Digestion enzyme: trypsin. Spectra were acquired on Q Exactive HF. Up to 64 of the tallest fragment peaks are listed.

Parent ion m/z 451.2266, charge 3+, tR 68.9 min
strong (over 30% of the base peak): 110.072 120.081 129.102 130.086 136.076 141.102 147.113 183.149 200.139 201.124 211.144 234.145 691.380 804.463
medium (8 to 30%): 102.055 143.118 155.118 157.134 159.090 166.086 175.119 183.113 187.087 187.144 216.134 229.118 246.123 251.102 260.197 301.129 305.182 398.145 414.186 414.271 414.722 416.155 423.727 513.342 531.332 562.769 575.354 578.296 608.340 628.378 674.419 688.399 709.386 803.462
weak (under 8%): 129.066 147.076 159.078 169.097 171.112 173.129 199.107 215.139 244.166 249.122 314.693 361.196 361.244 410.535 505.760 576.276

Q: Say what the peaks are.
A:
H immonium 110.072
F immonium 120.081
y1-H2O 129.102
y1-NH3 130.086
Y immonium 136.076
y1 147.113
int. TG 159.078
a2 200.139
int. ID-CO 201.124
y2-H2O 216.134
int. ID 229.118
y2 234.145
int. YH 301.129
y3 305.182
y8-H2O++ 414.722
int. DYH 416.155
y8++ 423.727
y10++ 562.769
y6 608.340
y7-H2O 691.380
y7 709.386

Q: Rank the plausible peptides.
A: NIDYHTGVFASK 99%